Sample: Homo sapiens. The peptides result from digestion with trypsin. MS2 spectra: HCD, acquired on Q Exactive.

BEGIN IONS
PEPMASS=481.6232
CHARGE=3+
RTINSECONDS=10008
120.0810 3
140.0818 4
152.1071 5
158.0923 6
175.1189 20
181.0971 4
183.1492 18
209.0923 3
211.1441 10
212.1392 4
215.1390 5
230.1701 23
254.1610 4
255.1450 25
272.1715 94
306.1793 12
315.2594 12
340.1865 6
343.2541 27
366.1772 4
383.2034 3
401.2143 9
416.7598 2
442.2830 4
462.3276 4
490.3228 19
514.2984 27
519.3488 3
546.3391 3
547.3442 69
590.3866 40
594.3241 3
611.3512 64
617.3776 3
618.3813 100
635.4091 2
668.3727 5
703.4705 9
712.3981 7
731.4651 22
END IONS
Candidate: [TMT6plex]-LFGALTPLEPR [secure]
Modified residues: a TMT 6/10/11-plex tag on the N-terminus | Chemical formula: C65[13C]4H112N15[15N]O17 | Monoisotopic mass: 1441.8496 Da | Matched intensity: 94% | Source protein: AP-3 complex subunit delta-1 (AP3D1, O14617) | Organism: Homo sapiens | Neutral mass: 1441.848 Da | Residues the ladder does not order: none
Peak identities:
* 120.0810 = immonium F
* 158.0923 = y1-NH3
* 175.1189 = y1
* 183.1492 = internal PL-CO
* 211.1441 = internal PL
* 215.1390 = internal LT
* 230.1701 = tag ion
* 254.1610 = y2-H2O
* 255.1450 = y2-NH3
* 272.1715 = y2
* 306.1793 = y5^2
* 315.2594 = a1
* 340.1865 = internal PLE
* 343.2541 = b1
* 383.2034 = y3-H2O
* 401.2143 = y3
* 462.3276 = a2
* 490.3228 = b2
* 514.2984 = y4
* 519.3488 = a3
* 547.3442 = b3
* 590.3866 = a4
* 594.3241 = y5-NH3
* 611.3512 = y5
* 618.3813 = b4
* 703.4705 = a5
* 712.3981 = y6
* 731.4651 = b5